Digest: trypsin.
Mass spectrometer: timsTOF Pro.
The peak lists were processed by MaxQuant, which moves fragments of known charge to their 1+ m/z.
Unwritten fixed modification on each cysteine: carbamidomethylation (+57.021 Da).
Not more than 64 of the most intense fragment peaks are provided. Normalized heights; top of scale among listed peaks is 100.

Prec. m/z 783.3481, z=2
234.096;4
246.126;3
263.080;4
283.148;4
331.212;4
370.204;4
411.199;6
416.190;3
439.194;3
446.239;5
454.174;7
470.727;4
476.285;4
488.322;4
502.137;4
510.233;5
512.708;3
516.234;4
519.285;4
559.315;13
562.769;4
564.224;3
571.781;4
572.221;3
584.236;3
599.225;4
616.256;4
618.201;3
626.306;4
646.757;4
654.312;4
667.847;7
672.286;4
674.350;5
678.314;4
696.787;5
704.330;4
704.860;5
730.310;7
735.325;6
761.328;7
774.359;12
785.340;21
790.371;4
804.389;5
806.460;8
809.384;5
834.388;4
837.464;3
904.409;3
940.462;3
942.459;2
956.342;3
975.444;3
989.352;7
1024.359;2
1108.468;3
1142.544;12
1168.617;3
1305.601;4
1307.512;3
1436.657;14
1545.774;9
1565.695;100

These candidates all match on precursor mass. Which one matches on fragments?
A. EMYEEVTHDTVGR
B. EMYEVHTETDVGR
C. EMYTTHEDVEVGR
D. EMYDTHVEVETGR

C fits best. b and y ions matched in the spectrum: 5 for A, 6 for B, 9 for C and 4 for D.

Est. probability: 99%
Peak identities: p at 1565.695, y12 at 1436.657, y5 at 559.315, p-H2O(2+) at 774.359, y10 at 1142.544, b8-H2O at 989.352, y6 at 674.350, y8(2+) at 470.727, y10(2+) at 571.781, y11 at 1305.601, y3 at 331.212, y10-H2O(2+) at 562.769, y8 at 940.462